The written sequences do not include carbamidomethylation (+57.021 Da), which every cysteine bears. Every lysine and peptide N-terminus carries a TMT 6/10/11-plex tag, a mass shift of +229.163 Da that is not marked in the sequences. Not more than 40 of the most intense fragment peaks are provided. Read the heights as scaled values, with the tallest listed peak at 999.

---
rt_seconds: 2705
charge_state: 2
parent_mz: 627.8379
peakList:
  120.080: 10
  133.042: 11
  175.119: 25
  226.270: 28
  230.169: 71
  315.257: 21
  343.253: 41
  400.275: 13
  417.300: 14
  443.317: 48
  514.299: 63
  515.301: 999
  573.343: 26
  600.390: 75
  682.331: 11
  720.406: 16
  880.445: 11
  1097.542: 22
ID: TLEFCLSR (high)
Mods: only the fixed ones; Precursor mass error: -2.3 ppm; Explained intensity: 12%; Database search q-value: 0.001; Order not fixed by the main ion series: T1-E3, L6-S7
Marked peaks: Imm-F (120.080), Imm-C(cam) (133.042), y1 (175.119), whole tag (230.169), b3 (573.343), y5 (682.331), b4 (720.406), b5 (880.445)

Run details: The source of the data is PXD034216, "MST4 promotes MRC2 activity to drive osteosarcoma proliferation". Taxon: Homo sapiens. Experimental condition: strain: SaOS-2; material: osteosarcoma cells; tmt mix: MST4 overexpression and empty vector control, three replicates each. enzyme=trypsin. Setup: Orbitrap Fusion, HCD.